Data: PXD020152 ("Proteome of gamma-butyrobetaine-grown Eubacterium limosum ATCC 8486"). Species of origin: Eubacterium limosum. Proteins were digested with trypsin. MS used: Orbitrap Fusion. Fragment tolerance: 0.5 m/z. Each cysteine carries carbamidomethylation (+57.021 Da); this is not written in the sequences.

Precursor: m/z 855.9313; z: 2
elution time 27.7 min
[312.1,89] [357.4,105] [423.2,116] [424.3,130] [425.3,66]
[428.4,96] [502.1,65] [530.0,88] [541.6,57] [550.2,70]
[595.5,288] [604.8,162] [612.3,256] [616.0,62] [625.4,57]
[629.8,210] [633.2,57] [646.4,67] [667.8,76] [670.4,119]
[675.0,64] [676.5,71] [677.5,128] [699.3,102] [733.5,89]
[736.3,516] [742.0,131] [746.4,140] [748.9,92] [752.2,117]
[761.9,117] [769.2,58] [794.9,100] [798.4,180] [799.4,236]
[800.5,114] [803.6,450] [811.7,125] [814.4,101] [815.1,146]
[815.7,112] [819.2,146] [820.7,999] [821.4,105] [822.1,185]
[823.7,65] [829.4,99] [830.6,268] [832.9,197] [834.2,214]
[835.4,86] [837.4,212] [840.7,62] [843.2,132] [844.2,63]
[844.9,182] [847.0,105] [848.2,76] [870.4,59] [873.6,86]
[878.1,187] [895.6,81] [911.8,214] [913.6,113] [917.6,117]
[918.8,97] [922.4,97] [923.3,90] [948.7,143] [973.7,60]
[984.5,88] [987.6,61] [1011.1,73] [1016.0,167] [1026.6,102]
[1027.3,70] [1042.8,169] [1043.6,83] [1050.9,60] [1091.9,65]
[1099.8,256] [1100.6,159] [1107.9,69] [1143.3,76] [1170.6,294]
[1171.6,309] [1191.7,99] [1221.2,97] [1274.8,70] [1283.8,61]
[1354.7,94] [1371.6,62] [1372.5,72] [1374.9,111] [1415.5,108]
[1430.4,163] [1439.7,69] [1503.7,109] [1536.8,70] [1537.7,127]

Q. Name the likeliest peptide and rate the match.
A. VEQAIAGELTSGGWHR
Assignment confidence: 0.99

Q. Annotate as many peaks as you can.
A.
m/z 312.1: y2
m/z 357.4: b3
m/z 428.4: b4
m/z 612.3: y5 or b6
m/z 699.3: y6
m/z 742.0: y14(2+)
m/z 798.4: b8
m/z 847.0: parent-H2O(2+)
m/z 911.8: b9
m/z 913.6: y8
m/z 1099.8: b11 or y10
m/z 1170.6: y11
m/z 1283.8: y12
m/z 1354.7: y13
m/z 1536.8: b15

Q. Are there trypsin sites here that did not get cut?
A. None.